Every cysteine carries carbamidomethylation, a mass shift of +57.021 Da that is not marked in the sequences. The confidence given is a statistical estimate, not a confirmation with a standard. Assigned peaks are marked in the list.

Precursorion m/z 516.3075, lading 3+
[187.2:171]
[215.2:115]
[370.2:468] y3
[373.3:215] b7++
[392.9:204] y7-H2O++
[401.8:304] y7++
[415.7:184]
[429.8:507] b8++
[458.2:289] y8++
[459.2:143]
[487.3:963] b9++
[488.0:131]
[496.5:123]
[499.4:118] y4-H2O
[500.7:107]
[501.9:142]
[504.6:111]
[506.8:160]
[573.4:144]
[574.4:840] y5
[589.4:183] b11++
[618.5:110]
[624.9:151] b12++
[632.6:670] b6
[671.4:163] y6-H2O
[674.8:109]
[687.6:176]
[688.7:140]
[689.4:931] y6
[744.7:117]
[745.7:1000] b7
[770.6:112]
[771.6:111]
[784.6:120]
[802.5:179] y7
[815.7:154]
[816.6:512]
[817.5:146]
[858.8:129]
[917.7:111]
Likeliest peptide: K[Label:13C(6)15N(2)]PTALIILDGFANR[Label:13C(6)15N(4)] (90%)
Mods: a heavy SILAC label on K1 and a heavy SILAC label on R14 | Molecular formula: C58[13C]12H117N13[15N]6O19 | Calculated mass: 1545.8998 Da | Mass error: +0.6 ppm | Share of listed intensity explained: 67% | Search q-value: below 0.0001 | Source protein: 2,3-bisphosphoglycerate-independent phosphoglycerate mutase (gpmI, P64269) | Taxon: Staphylococcus aureus | Observed mass: 1545.901 Da

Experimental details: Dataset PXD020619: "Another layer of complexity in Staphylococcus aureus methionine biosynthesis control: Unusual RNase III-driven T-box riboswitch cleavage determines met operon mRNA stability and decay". The sample is from Staphylococcus aureus subsp. aureus str. Newman. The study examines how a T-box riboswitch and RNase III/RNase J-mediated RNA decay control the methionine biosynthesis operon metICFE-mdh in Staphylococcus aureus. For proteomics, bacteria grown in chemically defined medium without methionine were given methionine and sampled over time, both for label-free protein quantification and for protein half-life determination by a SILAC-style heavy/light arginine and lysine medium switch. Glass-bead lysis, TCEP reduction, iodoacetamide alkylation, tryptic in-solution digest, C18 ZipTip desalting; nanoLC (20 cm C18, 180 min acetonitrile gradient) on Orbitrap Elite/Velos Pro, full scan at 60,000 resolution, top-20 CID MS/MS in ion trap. Enzyme: trypsin. Fragmentation mode: CID. Fragment m/z values are accurate only to about 0.5.